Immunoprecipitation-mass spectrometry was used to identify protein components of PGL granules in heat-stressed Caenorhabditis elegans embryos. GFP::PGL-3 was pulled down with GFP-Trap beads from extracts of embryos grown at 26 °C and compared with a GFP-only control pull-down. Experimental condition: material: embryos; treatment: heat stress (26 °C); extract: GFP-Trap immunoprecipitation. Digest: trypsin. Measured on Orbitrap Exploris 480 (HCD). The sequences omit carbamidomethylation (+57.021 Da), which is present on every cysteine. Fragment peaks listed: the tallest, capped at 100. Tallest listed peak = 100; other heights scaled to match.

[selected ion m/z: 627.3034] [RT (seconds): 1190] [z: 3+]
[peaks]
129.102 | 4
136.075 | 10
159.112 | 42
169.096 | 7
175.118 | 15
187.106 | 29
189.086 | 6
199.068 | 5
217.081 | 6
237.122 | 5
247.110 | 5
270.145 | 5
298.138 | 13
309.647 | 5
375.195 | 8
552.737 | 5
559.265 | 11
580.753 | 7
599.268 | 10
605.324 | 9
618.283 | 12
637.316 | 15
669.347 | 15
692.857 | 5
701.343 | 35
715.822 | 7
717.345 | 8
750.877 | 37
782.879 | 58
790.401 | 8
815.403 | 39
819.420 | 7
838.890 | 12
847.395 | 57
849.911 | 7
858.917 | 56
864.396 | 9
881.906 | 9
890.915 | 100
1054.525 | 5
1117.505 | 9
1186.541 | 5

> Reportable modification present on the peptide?
Yes, this peptide has oxidation on M10.

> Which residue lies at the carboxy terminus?
R = arginine.

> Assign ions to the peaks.
136.075 is immonium Y, 159.112 is a2, 169.096 is b2-H2O, 175.118 is y1, 187.106 is b2, 189.086 is internal SE-CO, 199.068 is internal SE-H2O, 217.081 is internal SE, 247.110 is internal VM[Oxidation], 298.138 is b3-H2O, 309.647 is y5^2, 375.195 is y3, 559.265 is y10^2, 618.283 is y5, 637.316 is y11^2, 669.347 is y12-CH4SO^2, 701.343 is y12^2, 717.345 is y6, 750.877 is y13-CH4SO^2, 782.879 is y13^2, 815.403 is y14-CH4SO^2, 838.890 is y14-NH3^2, 847.395 is y14^2, 858.917 is y15-CH4SO^2, 864.396 is y7, 881.906 is y15-H2O^2, 890.915 is y15^2, 1117.505 is y10

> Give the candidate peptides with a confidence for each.
VSEYQRPGVM[Oxidation]VNEAER (99%)

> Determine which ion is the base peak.
At m/z 890.915: y15^2, corresponding to the last 15 residues (SEYQRPGVMVNEAER), charge 2+.